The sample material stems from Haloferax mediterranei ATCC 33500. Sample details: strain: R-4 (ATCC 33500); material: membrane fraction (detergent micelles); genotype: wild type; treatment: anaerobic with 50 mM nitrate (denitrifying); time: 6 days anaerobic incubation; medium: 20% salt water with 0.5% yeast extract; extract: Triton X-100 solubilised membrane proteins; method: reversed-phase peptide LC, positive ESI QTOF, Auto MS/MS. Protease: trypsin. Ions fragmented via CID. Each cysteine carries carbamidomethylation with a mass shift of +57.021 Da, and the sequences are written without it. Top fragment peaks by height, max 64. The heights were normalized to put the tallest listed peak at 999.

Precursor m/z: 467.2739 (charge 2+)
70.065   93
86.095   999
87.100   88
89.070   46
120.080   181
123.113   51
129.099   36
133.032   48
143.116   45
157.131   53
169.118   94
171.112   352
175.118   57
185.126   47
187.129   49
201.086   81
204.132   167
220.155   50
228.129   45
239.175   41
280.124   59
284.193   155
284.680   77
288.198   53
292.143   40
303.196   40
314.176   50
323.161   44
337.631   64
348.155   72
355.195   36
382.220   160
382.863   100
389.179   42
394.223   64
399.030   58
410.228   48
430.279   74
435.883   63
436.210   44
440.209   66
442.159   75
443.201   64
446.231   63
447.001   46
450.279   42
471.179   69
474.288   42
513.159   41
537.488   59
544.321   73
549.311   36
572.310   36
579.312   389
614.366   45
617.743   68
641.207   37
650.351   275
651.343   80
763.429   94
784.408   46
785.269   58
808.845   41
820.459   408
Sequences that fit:
#1 LGLAEFVGK (near certain)
Modified residues: none; Chemical formula: C44H72N10O12; Calculated monoisotopic mass: 932.5331 Da; Error: +0.1 ppm; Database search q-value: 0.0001; Measured neutral mass: 932.533 Da
Ion assignments: {"86.095": "immonium L/I", "820.459": "y8", "579.312": "y5", "171.112": "b2", "650.351": "y6", "120.080": "immonium F", "204.132": "y2", "382.220": "y7^2", "284.193": "b3", "763.429": "y7", "87.100": "immonium L/I iso1", "201.086": "internal AE", "348.155": "internal AEF", "157.131": "internal LA-28", "185.126": "internal LA", "143.116": "a2", "450.279": "y4"}